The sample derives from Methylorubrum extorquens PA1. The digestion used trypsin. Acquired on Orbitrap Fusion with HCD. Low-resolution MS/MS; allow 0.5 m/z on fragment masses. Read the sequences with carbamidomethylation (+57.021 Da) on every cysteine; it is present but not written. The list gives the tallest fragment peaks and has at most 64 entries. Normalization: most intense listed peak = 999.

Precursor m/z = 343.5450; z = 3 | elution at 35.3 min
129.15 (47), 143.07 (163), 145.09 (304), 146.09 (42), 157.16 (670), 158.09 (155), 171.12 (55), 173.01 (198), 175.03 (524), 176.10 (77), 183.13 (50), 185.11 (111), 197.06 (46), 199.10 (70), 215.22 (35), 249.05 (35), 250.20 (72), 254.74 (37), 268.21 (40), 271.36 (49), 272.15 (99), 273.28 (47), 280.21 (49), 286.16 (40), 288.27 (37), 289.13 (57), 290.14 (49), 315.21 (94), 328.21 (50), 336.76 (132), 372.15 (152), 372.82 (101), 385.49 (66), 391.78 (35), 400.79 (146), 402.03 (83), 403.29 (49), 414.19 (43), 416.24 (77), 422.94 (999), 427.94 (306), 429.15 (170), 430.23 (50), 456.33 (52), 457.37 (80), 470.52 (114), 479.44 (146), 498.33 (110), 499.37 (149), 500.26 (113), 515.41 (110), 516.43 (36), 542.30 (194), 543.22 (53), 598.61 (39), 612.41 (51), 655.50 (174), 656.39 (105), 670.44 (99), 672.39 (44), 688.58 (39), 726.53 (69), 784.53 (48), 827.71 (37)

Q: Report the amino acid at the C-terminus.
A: It is arginine (R).

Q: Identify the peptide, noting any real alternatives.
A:
* ALTALIRDR | firm

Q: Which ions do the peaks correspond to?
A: {"157.16": "a2+", "175.03": "y1+", "185.11": "b2+", "268.21": "b3-H2O+", "272.15": "y2-H2O+", "280.21": "y4++", "286.16": "b3+", "336.76": "y5++", "372.15": "y6++", "422.94": "y7++", "427.94": "b8++", "470.52": "y8-H2O++ or b5+", "479.44": "y8++", "542.30": "y4-NH3+", "543.22": "y4-NH3+ M+1", "672.39": "y5+"}